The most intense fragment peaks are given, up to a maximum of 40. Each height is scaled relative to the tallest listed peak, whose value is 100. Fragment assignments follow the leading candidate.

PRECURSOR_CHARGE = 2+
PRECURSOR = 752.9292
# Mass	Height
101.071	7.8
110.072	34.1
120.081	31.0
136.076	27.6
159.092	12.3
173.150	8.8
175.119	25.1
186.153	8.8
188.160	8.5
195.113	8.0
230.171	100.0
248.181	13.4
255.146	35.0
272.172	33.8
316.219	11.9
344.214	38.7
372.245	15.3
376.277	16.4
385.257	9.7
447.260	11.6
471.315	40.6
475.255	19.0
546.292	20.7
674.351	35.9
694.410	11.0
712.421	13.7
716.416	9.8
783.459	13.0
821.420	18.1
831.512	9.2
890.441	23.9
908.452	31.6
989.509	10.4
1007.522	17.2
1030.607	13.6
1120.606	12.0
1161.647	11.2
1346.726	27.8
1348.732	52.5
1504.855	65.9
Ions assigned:
  101.07 Imm-Q
  120.08 Imm-F
  175.12 y1
  230.17 intact tag
  255.15 y2-NH3
  272.17 y2
  316.22 a1
  344.21 b1
  385.26 y3
  447.26 a2
  475.26 b2
  546.29 b3
  674.35 b4
  821.42 b5
  831.51 y7
  890.44 b6-H2O
  908.45 b6
  989.51 b7-H2O
  1007.52 b7
  1030.61 y9
  1120.61 b8
  1161.65 y10
  1504.86 p
Hits: {"(tmt)-NMAQFSVLLPR": "firm, 99%"}
Mods: a TMT 6/10/11-plex tag on the N-terminus
Elemental formula: C65[13C]4H114N17[15N]O17S
Precursor mass error: +0.3 ppm
Backbone bonds with an ion: 10 of 10
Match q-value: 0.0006
Species: Homo sapiens
Order not fixed by the main ion series: none

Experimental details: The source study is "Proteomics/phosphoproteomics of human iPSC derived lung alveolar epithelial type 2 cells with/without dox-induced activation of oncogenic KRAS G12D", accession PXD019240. The sample is from Homo sapiens. Sample details: strain: iPSC line with NKX2-1 GFP and SFTPC tdTomato reporters; material: iPSC-derived alveolar epithelial type 2 cells; genotype: doxycycline-inducible KRAS G12D in AAVS1; extract: whole proteome; tmt mix: doxycycline vs vehicle. Proteins were digested with trypsin. The spectra were recorded on Q Exactive HF-X. Fragments with a clear isotope pattern were recalculated as singly charged ions.